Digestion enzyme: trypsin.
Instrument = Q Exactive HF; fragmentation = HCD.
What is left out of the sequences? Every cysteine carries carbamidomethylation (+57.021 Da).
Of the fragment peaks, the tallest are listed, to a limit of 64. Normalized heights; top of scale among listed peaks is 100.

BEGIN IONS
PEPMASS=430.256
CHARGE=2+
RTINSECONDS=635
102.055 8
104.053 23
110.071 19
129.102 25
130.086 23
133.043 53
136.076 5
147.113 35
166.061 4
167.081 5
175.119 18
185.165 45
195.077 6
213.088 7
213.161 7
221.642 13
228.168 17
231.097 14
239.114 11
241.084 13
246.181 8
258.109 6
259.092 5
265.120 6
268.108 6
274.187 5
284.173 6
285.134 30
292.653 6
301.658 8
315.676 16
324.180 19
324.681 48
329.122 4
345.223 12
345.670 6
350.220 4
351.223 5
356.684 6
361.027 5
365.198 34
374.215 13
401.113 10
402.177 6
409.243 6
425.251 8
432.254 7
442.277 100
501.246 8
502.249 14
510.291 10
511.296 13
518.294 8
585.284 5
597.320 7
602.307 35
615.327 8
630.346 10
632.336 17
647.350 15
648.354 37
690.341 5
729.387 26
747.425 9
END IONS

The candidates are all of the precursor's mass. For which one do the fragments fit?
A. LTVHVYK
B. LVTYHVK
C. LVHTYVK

The answer is C.

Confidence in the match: confident, 99%
Peak annotations: 110.071 immonium H | 129.102 y1-H2O | 130.086 y1-NH3 | 136.076 immonium Y | 147.113 y1 | 185.165 a2 | 213.161 b2 | 246.181 y2 | 324.180 y5²⁺ | 350.220 b3 | 365.198 y6-NH3²⁺ | 402.177 internal-HTY | 409.243 y3 | 501.246 internal-VHTY | 510.291 y4 | 647.350 y5 | 729.387 y6-NH3